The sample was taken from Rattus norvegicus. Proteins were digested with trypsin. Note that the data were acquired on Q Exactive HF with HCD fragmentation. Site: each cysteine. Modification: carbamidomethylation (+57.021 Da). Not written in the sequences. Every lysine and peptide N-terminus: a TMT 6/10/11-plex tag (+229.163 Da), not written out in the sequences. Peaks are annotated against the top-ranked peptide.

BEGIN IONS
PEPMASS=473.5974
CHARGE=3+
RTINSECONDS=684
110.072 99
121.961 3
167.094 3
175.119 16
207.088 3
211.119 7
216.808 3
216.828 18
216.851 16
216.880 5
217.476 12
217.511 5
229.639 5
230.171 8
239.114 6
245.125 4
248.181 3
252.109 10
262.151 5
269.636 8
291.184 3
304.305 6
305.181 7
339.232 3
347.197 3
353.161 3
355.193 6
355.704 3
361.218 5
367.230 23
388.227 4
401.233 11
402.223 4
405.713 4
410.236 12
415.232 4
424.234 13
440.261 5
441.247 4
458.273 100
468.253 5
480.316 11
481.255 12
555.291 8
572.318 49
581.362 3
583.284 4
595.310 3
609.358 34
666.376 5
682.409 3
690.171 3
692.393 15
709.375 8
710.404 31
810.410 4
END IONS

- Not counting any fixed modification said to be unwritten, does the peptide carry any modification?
  The answer is no.

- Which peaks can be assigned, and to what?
  - 175.119: y1 +R
- 262.151: y2 +S
- 361.218: y3 +V
- 458.273: y4 +P
- 229.639: y4^2
- 572.318: y5 +N
- 709.375: y6 +H
- 355.193: y6^2
- 810.410: y7 +T
- 405.713: y7^2
- 367.230: b1 +H
- 480.316: b2 +L
- 609.358: b3 +E
- 305.181: b3^2
- 710.404: b4 +T
- 355.704: b4^2
- 424.234: b5^2 +H
- 481.255: b6^2 +N
- 245.125: y2-17
- 440.261: y4-18
- 441.247: y4-17
- 555.291: y5-17
- 692.393: b4-18
- 415.232: b5-18^2
- 339.232: a1
- 581.362: a3
- 682.409: a4
- 211.119: internal TH-28
- 239.114: internal TH
- 252.109: internal HN
- 110.072: H immonium
- 230.171: intact tag

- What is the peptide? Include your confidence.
  HLETHNPVSR
Confidence: 0.99

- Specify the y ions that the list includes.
  y1, y2, y3, y4, y5, y6 and y7.

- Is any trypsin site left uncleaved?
  Missed cleavages: none.

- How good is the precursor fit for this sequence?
  With a calculated m/z of 473.5949, the error comes to +5.3 ppm.